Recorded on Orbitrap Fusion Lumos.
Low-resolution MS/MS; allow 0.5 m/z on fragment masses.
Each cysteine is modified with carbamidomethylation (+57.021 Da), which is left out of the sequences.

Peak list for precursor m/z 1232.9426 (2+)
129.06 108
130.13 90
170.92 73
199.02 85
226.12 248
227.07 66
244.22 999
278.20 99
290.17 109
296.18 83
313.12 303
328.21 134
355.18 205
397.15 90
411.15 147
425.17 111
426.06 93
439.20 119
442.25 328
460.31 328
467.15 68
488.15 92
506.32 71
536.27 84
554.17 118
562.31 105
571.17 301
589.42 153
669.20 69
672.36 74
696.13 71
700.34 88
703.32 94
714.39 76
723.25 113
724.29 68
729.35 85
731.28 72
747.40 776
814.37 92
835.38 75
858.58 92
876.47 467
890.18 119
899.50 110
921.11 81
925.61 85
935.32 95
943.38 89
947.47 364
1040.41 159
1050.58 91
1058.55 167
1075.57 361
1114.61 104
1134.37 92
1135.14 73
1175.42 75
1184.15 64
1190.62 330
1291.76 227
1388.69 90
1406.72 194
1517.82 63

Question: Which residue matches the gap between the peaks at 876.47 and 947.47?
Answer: The distance between the peaks is 71.00, which fits the residue mass of alanine (A), 71.04.

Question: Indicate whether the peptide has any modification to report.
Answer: Yes, the peptide carries phosphorylation on S3.

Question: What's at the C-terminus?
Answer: Lysine (K).

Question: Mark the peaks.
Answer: 244.22 (y(2)), 747.40 (y(7)), 876.47 (y(8)), 947.47 (y(9)), 1075.57 (y(10)), 1190.62 (y(11)), 442.25 (b(4)-98), 460.31 (y(4)), 313.12 (b(3)-98), 571.17 (b(5)-98), 226.12 (b(2)-18), 1291.76 (y(12)), 355.18 (y(3)-18), 1406.72 (y(13)), 1058.55 (y(10)-17), 589.42 (y(5)), 411.15 (b(3)), 1388.69 (y(13)-18), 729.35 (y(7)-18), 672.36 (y(6)-18), 731.28 (b(6)-98), 669.20 (b(5)), 1517.82 (y(14)-18)

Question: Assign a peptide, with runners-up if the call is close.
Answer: NES[+79.9663]EECTEDTDQAEGTESEPK
Probability: 99%
Next best: none in contention

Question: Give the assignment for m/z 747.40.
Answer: The peak at m/z 747.40 belongs to y(7), i.e. the last 7 residues (GTESEPK), charge 1+.

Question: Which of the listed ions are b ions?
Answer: b3 and b5.

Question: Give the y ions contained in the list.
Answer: y2, y4, y5, y7, y8, y9, y10, y11, y12 and y13.

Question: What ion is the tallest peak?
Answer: The ion y(2) accounts for m/z 244.22: the last 2 residues (PK), charge 1+.